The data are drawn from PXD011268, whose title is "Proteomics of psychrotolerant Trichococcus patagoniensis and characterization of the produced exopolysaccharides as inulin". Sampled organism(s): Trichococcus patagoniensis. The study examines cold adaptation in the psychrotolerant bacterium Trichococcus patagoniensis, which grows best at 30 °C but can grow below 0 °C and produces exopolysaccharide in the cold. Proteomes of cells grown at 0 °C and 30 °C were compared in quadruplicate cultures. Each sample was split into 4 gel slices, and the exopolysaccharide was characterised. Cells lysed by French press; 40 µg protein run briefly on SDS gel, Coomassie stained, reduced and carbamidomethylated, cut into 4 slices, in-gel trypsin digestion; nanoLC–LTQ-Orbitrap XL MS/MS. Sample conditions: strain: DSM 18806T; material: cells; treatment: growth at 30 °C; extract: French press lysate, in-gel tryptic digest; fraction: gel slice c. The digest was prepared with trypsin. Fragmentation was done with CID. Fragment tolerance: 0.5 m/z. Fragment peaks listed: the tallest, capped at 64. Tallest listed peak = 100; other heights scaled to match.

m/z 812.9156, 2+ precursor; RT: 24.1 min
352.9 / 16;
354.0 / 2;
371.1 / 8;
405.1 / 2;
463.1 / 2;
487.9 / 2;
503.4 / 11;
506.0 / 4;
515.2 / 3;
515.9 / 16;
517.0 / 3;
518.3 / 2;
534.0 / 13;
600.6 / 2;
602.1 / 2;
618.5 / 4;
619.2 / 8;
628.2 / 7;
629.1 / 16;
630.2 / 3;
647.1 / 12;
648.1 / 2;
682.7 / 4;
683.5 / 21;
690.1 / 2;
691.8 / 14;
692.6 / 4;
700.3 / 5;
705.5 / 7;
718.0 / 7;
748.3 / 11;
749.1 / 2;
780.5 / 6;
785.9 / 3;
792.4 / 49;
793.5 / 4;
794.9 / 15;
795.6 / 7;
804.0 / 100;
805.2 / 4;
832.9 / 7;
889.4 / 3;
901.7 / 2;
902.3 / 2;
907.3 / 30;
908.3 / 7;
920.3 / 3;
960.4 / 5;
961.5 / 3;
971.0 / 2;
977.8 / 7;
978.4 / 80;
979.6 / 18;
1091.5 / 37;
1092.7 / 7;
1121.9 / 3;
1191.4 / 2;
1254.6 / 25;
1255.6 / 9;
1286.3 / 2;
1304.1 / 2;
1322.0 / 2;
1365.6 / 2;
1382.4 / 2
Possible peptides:
1. ELQYIADSSDSLKR, 0.99
Molecular formula: C69H113N19O26 | Mass error: +3.8 ppm | Share of listed intensity explained: 76% | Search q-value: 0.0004 | From protein: Uncharacterized protein YacL (C8U37_11172, A0A2T5IJJ4) | Protein positions: 199-212 | Organism: Trichococcus patagoniensis | Observed mass: 1623.817 Da | Order not fixed by the main ion series: S11-R14
Fragment ions:
352.9 / 16 = b3-H2O;
354.0 / 2 = b3-H2O 13C;
371.1 / 8 = b3;
405.1 / 2 = none;
463.1 / 2 = none;
487.9 / 2 = none;
503.4 / 11 = y4;
506.0 / 4 = none;
515.2 / 3 = none;
515.9 / 16 = none;
517.0 / 3 = none;
518.3 / 2 = none;
534.0 / 13 = b4;
600.6 / 2 = none;
602.1 / 2 = none;
618.5 / 4 = y5;
619.2 / 8 = a5;
628.2 / 7 = none;
629.1 / 16 = b5-H2O;
630.2 / 3 = none;
647.1 / 12 = b5;
648.1 / 2 = b5 13C;
682.7 / 4 = none;
683.5 / 21 = none;
690.1 / 2 = none;
691.8 / 14 = y12++;
692.6 / 4 = none;
700.3 / 5 = b6-H2O;
705.5 / 7 = y6;
718.0 / 7 = none;
748.3 / 11 = y13++;
749.1 / 2 = none;
780.5 / 6 = none;
785.9 / 3 = none;
792.4 / 49 = y7;
793.5 / 4 = y7 13C;
794.9 / 15 = none;
795.6 / 7 = none;
804.0 / 100 = p-H2O++;
805.2 / 4 = none;
832.9 / 7 = none;
889.4 / 3 = y8-H2O;
901.7 / 2 = none;
902.3 / 2 = b8-H2O;
907.3 / 30 = y8;
908.3 / 7 = y8 13C;
920.3 / 3 = b8;
960.4 / 5 = y9-H2O;
961.5 / 3 = none;
971.0 / 2 = none;
977.8 / 7 = none;
978.4 / 80 = y9;
979.6 / 18 = y9 13C;
1091.5 / 37 = y10;
1092.7 / 7 = y10 13C;
1121.9 / 3 = none;
1191.4 / 2 = none;
1254.6 / 25 = y11;
1255.6 / 9 = y11 13C;
1286.3 / 2 = none;
1304.1 / 2 = none;
1322.0 / 2 = none;
1365.6 / 2 = none;
1382.4 / 2 = none